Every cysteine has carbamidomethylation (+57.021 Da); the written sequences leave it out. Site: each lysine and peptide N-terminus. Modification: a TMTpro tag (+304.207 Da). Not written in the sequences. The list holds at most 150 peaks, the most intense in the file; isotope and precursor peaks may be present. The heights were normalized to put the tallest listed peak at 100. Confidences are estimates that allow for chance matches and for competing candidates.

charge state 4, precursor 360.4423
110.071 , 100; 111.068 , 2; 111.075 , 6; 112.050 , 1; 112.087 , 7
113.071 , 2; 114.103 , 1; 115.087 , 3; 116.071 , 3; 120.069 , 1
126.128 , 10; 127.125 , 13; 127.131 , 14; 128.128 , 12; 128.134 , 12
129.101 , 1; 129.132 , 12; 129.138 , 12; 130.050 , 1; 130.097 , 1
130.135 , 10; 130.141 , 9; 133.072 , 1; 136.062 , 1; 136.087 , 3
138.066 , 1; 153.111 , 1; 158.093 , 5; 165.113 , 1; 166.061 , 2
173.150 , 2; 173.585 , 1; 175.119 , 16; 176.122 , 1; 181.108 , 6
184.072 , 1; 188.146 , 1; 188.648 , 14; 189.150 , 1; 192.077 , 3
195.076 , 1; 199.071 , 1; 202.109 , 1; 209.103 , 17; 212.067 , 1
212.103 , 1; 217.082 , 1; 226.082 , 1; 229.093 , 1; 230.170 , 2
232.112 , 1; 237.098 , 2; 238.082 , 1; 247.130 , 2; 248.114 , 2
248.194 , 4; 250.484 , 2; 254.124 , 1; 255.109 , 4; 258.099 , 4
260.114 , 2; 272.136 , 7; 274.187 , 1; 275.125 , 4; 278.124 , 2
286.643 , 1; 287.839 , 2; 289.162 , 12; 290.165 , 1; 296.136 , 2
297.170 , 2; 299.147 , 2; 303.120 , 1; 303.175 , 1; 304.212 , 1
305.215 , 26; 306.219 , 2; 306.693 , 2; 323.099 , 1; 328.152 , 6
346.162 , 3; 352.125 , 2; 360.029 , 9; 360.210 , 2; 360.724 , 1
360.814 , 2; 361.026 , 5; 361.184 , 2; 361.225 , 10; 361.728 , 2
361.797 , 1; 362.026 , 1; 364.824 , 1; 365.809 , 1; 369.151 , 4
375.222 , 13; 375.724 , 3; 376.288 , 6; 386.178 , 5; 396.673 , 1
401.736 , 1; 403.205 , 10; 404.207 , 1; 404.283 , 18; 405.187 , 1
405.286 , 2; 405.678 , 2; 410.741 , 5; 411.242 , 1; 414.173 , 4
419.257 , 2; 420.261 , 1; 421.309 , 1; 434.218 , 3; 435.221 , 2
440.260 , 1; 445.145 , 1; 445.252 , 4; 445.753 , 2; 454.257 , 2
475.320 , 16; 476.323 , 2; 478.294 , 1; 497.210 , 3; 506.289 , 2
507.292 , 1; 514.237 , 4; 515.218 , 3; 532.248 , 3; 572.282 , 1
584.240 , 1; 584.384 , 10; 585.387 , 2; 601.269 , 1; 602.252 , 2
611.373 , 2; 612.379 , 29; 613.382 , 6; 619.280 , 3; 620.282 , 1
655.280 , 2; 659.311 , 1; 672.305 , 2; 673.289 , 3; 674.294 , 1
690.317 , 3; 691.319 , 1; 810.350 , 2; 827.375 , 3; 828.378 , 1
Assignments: imm(H) 110.071 | imm(H) isotope 111.075 | imm(R-NH3) 112.087 | tag reporter 126.128 | tag reporter 127.125 | tag reporter 127.131 | tag reporter 128.128 | tag reporter 128.134 | tag reporter 129.132 | tag reporter 129.138 | tag reporter 130.135 | tag reporter 130.141 | y1-NH3 158.093 | y1 175.119 | y1 isotope 176.122 | internal AH-CO 181.108 | internal SE-H2O 199.071 | y3++ 202.109 | internal AH 209.103 | internal SE 217.082 | internal NN 229.093 | internal HH-CO 247.130 | b4+++ 250.484 | y2-NH3 272.136 | internal HH 275.125 | internal HAS-H2O 278.124 | y2 289.162 | y2 isotope 290.165 | internal HAS 296.136 | b6+++ 303.175 | intact tag 305.215 | intact tag isotope 306.219 | b3++ 306.693 | internal AHH 346.162 | b4++ 375.222 | b4++ isotope 375.724 | a1 376.288 | y3-NH3 386.178 | b5-H2O++ 401.736 | y3 403.205 | y3 isotope 404.207 | b1 404.283 | y7-H2O++ 405.187 | b1 isotope 405.286 | y7-NH3++ 405.678 | b5++ 410.741 | b5++ isotope 411.242 | b6-H2O++ 445.252 | b6-H2O++ isotope 445.753 | b6++ 454.257 | b2 475.320 | b2 isotope 476.323 | y4-H2O 514.237 | y4-NH3 515.218 | y4 532.248 | a3 584.384 | a3 isotope 585.387 | y5-H2O 601.269 | y5-NH3 602.252 | b3 612.379 | b3 isotope 613.382 | y5 619.280 | y5 isotope 620.282 | y6-H2O 672.305 | y6-NH3 673.289 | y6-NH3 isotope 674.294 | y6 690.317 | y6 isotope 691.319 | y7-NH3 810.350 | y7 827.375 | y7 isotope 828.378
Putative IDs:
- VAHHASENNR (prob. 0.99)
Modifications: only the fixed ones
Molecular formula: C53[13C]7H96N20[15N]2O19
Share of listed intensity explained: 76%
Cleavages seen: 9 of 9
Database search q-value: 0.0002
Precursor neutral mass: 1437.740 Da
Order not shown by the fragments: none

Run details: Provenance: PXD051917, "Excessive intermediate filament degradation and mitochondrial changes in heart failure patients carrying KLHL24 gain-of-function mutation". organism=Homo sapiens. Digested with trypsin. The instrument was Orbitrap Exploris 480, and the fragmentation method was HCD.